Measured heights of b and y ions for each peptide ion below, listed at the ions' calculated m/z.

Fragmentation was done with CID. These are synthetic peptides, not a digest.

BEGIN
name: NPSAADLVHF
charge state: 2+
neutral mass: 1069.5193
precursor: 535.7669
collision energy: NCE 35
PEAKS
166.086 [24] [y1]
212.103 [230] [b2]
299.135 [53] [b3]
303.145 [279] [y2]
351.184 [12] [y6++]
370.172 [89] [b4]
402.214 [179] [y3]
430.219 [134] [y8++]
441.209 [80] [b5]
453.227 [434] [b9++]
478.745 [999] [y9++]
515.298 [234] [y4]
556.236 [63] [b6]
630.325 [332] [y5]
669.320 [48] [b7]
701.362 [727] [y6]
768.389 [113] [b8]
772.399 [497] [y7]
859.431 [329] [y8]
905.448 [28] [b9]
956.484 [21] [y9]
END

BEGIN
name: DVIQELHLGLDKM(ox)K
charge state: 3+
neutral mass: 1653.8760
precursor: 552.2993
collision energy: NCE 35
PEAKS
211.625 [2] [y3++]
215.103 [76] [b2]
269.139 [1] [y4++]
294.148 [4] [y2]
325.681 [1] [y5++]
328.187 [18] [b3]
354.191 [5] [y6++]
410.733 [12] [y7++]
418.219 [2] [b7++]
422.243 [18] [y3]
456.245 [4] [b4]
479.263 [25] [y8++]
503.272 [7] [b9++]
535.805 [53] [y9++]
537.270 [14] [y4]
559.814 [3] [b10++]
585.288 [11] [b5]
600.326 [75] [y10++]
617.327 [7] [b11++]
650.354 [4] [y5]
664.356 [337] [y11++]
681.375 [2] [b12++]
698.372 [4] [b6]
707.376 [14] [y6]
720.898 [999] [y12++]
754.893 [6] [b13++]
770.432 [3] [y13++]
820.460 [4] [y7]
835.431 [5] [b7]
948.515 [2] [b8]
957.519 [3] [y8]
1005.536 [2] [b9]
1070.603 [2] [y9]
1118.620 [1] [b10]
1199.645 [1] [y10]
1233.647 [1] [b11]
END

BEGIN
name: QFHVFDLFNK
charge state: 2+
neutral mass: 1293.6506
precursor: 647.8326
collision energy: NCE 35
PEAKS
261.156 [157] [y2]
276.134 [143] [b2]
330.169 [42] [b5++]
387.682 [7] [b6++]
408.224 [178] [y3]
413.193 [158] [b3]
510.269 [999] [y8++]
512.262 [257] [b4]
521.308 [882] [y4]
574.780 [53] [b9++]
583.803 [221] [y9++]
636.335 [205] [y5]
659.330 [54] [b5]
774.357 [389] [b6]
783.404 [866] [y6]
882.472 [369] [y7]
887.441 [75] [b7]
1019.531 [555] [y8]
1034.509 [82] [b8]
1148.552 [66] [b9]
1166.599 [24] [y9]
END

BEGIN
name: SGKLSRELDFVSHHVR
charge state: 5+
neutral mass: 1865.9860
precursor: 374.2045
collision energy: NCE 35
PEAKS
137.754 [1] [y3+++]
145.061 [1] [b2]
175.119 [17] [y1]
183.440 [1] [y4+++]
193.624 [1] [b4++]
206.127 [19] [y3++]
210.462 [1] [b6+++]
237.140 [2] [b5++]
245.473 [48] [y6+++]
253.477 [4] [b7+++]
273.156 [3] [b3]
274.656 [190] [y4++]
315.190 [6] [b6++]
318.172 [999] [y5++]
329.514 [292] [b9+++]
332.839 [11] [y8+++]
370.533 [1] [y9+++]
379.711 [14] [b7++]
386.240 [5] [b4]
411.246 [118] [y3]
411.559 [118] [b11+++]
413.547 [5] [y10+++]
436.253 [50] [b8++]
440.570 [5] [b12+++]
473.272 [6] [b5]
486.256 [13] [b13+++]
498.754 [16] [y8++]
531.943 [7] [b14+++]
532.286 [7] [y13+++]
548.305 [18] [y4]
555.296 [1] [y9++]
567.301 [349] [b10++]
593.992 [1] [y15+++]
616.835 [3] [b11++]
629.373 [1] [b6]
635.337 [9] [y5]
660.351 [3] [b12++]
697.868 [1] [y11++]
734.406 [1] [y6]
741.384 [1] [y12++]
758.416 [1] [b7]
871.500 [1] [b8]
986.527 [1] [b9]
END

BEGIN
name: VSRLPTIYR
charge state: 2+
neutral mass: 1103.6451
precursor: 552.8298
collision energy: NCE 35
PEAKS
175.119 [242] [y1]
187.108 [57] [b2]
277.176 [22] [b5++]
325.187 [51] [y5++]
327.700 [12] [b6++]
338.182 [101] [y2]
343.209 [350] [b3]
381.729 [11] [y6++]
384.242 [17] [b7++]
451.266 [117] [y3]
456.293 [118] [b4]
459.780 [162] [y7++]
465.774 [24] [b8++]
503.296 [88] [y8++]
552.314 [1] [y4]
553.346 [2] [b5]
649.367 [999] [y5]
654.393 [97] [b6]
762.451 [584] [y6]
767.477 [356] [b7]
918.552 [4] [y7]
930.541 [440] [b8]
1005.584 [1] [y8]
END

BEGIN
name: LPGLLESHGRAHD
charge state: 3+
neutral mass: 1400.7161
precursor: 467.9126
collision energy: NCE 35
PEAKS
134.045 [13] [y1]
136.055 [7] [y2++]
211.144 [97] [b2]
268.166 [35] [b3]
271.104 [15] [y2]
278.135 [11] [y5++]
342.141 [17] [y3]
346.665 [21] [y6++]
381.250 [88] [b4]
390.181 [170] [y7++]
424.237 [276] [b8++]
454.702 [87] [y8++]
494.334 [16] [b5]
498.242 [15] [y4]
511.244 [238] [y9++]
530.799 [38] [b10++]
555.263 [75] [y5]
566.317 [20] [b11++]
567.786 [103] [y10++]
596.297 [999] [y11++]
623.376 [71] [b6]
634.847 [180] [b12++]
644.823 [878] [y12++]
692.322 [16] [y6]
710.408 [10] [b7]
779.354 [10] [y7]
847.467 [9] [b8]
908.397 [3] [y8]
1060.590 [1] [b10]
END

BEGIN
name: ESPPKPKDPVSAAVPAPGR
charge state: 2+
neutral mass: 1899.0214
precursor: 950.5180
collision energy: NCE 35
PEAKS
329.193 [18] [y3]
400.230 [6] [y4]
411.187 [10] [b4]
413.233 [1] [y9++]
488.759 [5] [b9++]
497.283 [224] [y5]
511.293 [12] [y11++]
539.282 [11] [b5]
596.352 [43] [y6]
617.327 [8] [b12++]
636.335 [16] [b6]
667.389 [42] [y7]
681.380 [16] [y14++]
702.380 [5] [b14++]
738.426 [23] [y8]
745.428 [30] [y15++]
764.430 [30] [b7]
786.425 [17] [b16++]
793.954 [55] [y16++]
825.458 [52] [y9]
842.481 [999] [y17++]
863.462 [37] [b18++]
879.457 [189] [b8]
885.997 [626] [y18++]
924.526 [38] [y10]
976.510 [16] [b9]
1021.579 [945] [y11]
1075.578 [13] [b10]
1136.606 [90] [y12]
1162.610 [1] [b11]
1233.647 [13] [b12]
1264.701 [23] [y13]
1304.684 [18] [b13]
1361.754 [505] [y14]
1403.753 [109] [b14]
1489.849 [15] [y15]
1500.806 [15] [b15]
1571.843 [16] [b16]
1586.901 [35] [y16]
1668.896 [1] [b17]
1683.954 [8] [y17]
1725.917 [15] [b18]
END